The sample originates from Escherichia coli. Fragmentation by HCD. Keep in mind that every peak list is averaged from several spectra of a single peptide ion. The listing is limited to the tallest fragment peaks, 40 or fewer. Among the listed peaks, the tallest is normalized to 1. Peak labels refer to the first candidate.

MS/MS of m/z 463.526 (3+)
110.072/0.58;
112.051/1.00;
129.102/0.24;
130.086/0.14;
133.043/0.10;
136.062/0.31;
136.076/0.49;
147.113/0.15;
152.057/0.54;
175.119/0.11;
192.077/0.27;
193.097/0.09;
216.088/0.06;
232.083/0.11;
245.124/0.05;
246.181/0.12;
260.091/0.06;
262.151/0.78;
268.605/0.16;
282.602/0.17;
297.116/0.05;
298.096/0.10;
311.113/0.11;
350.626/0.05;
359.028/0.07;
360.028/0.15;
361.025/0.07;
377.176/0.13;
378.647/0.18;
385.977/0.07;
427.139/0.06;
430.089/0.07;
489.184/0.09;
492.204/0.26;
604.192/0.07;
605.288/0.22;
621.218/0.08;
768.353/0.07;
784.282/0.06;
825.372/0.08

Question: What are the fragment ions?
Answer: immonium H = 110.072, a1 = 133.043, immonium Y = 136.076, y1 = 175.119, y2-NH3 = 245.124, y2 = 262.151, b4^2 = 282.602, b2 = 298.096, b5^2 = 311.113, y3 = 377.176, b3 = 427.139, y4 = 492.204, y5 = 605.288, b5 = 621.218, y6 = 768.353, b6 = 784.282, y7 = 825.372

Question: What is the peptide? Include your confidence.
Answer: C[+57.0215]HEHGYLDDSR [0.99]